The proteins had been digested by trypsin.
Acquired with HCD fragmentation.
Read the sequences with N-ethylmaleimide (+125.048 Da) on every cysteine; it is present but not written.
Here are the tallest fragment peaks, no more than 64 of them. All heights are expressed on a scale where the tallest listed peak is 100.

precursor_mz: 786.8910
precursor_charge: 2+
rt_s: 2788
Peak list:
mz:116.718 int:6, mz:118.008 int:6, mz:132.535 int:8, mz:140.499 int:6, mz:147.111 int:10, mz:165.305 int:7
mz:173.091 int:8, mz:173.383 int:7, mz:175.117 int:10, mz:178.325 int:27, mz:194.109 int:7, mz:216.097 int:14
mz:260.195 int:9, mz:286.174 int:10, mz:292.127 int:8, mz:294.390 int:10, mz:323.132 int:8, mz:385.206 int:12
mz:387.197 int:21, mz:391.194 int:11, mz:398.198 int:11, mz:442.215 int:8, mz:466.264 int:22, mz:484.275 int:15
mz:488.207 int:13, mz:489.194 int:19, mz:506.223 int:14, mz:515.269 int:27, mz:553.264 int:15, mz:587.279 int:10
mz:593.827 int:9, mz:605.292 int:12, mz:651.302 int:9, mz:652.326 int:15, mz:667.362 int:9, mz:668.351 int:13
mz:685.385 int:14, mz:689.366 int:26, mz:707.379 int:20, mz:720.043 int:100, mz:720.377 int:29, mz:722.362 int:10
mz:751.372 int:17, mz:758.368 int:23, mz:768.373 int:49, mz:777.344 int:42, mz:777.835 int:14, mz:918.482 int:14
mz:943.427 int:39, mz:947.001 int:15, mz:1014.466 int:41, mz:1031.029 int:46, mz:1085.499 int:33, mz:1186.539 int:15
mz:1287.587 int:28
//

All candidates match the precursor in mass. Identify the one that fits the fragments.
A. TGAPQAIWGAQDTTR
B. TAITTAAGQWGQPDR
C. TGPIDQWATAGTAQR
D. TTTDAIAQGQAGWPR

B
A count of matched b and y ions gives 1 for A, 9 for B, 1 for C and 2 for D.

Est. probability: 0.99
Fragment annotation: y1 +R (175.117), y3 +PD (387.197), y8 (943.427), y9 +A (1014.466), y10 +A (1085.499), y11 +T (1186.539), y12 +T (1287.587), b2 +TA (173.091), b3 +I (286.174)